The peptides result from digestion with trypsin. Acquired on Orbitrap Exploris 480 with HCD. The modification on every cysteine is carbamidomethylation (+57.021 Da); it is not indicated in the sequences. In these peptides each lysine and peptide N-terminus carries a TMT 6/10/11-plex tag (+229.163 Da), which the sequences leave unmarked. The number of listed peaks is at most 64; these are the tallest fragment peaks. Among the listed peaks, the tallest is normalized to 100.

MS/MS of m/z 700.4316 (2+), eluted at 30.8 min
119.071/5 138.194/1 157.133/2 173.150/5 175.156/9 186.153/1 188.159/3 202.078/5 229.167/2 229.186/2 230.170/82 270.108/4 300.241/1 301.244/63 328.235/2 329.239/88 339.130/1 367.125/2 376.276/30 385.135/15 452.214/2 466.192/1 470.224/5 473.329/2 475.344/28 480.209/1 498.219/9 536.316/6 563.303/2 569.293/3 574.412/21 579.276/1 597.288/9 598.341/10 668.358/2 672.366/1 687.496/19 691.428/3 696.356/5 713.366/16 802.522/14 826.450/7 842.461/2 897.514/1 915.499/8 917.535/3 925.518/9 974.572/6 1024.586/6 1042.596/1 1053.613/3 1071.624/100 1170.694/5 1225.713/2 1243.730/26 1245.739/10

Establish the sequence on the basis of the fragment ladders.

Precursor record: m/z 700.4316 | charge 2+ | neutral mass 1398.849 Da.

y-ion series, C-terminus onward, starting at 19.018 (water plus a proton):
y1 376.276: +357.258 = K(+229.16)
y2 475.344: +99.068 = V
y3 574.412: +99.068 = V
y4 687.496: +113.084 = L/I
y5 802.522: +115.026 = D
y7 974.572: +172.050 = a gap that could be D + G
y8 1071.624: +97.052 = P
From the end of the y ladder to the whole peptide (MH+): 328.23 = V with the terminal +229.16

b series, N-terminal end first, starting from the mass of a proton (1.007):
b1 329.239: +328.232 = V with the terminal +229.16
b ion 598.341: +269.102 = residues left unassigned
b ion 713.366: +115.025 = D
b ion 826.450: +113.084 = L/I
b ion 925.518: +99.068 = V
b ion 1024.586: +99.068 = V
Gap from the last b ion to MH+ - H2O: 357.26 = K(+229.16)

That gives VP(172.050 Da)DLVVK; these steps do not settle the rest. L is written for L/I.

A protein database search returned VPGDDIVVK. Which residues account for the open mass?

Gap 172.050 -> GD (172.048)
Total: 1398.849 Da calculated, 1398.849 Da from the precursor.

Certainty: near certain
Annotation: 230.170 is intact tag; 270.108 is int PGD; 301.244 is a_1; 329.239 is b_1; 376.276 is y_1; 385.135 is int PGDD; 475.344 is y_2; 498.219 is int PGDDI; 536.316 is y_8^2; 574.412 is y_3; 597.288 is int PGDDIV; 598.341 is b_4; 687.496 is y_4; 691.428 is p-H2O^2; 713.366 is b_5; 802.522 is y_5; 826.450 is b_6; 925.518 is b_7; 974.572 is y_7; 1024.586 is b_8; 1053.613 is y_8-H2O; 1071.624 is y_8